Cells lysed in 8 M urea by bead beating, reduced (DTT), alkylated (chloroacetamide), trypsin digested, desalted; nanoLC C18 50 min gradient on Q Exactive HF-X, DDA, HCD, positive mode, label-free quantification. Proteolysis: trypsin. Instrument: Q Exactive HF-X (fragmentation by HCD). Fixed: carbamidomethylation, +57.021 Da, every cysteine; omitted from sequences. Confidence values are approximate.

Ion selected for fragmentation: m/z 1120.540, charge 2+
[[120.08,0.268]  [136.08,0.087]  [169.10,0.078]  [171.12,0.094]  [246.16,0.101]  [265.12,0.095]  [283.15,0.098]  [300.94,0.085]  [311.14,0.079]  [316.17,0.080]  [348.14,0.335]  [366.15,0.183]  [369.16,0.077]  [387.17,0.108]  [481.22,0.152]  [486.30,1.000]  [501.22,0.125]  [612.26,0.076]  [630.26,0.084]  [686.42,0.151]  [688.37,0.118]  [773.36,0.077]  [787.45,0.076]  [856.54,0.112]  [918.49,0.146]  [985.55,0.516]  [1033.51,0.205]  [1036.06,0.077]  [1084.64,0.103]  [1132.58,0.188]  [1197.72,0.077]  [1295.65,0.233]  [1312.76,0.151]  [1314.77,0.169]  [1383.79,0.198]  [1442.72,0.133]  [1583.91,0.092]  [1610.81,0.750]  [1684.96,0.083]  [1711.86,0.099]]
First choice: MSFYTPAFYVDMVELAEAR (99%)
Modified residues: none | Calculated monoisotopic mass: 2239.0330 Da | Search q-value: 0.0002 | Protein match: Hydroxymethylglutaryl-CoA synthase (mvaS, A0A1D2L756) | Organism: Brochothrix thermosphacta | Residues the ladder does not order: M1-F3, P6-A7, E14-E17, A18-R19
Fragment ions: 246.16 y2, 688.37 y6, 787.45 y7, 918.49 y8, 1033.51 y9, 1132.58 y10, 1295.65 y11, 1442.72 y12, 1610.81 y14, 1711.86 y15, 366.15 b3, 630.26 b5, 348.14 b3-H2O, 612.26 b5-H2O, 169.10 PA internal, 265.12 YT internal, 283.15 FY-CO internal, 311.14 FY internal, 316.17 PAF internal, 120.08 immonium F, 136.08 immonium Y
Likely also present: VATPGMTSIADLVEGLSIPIEK (2+), giving 171.12 b2, 486.30 y4, 686.42 y6, 1084.64 y10, 1197.72 y11, 1312.76 y12, 1383.79 y13, 1583.91 y15, 1684.96 y16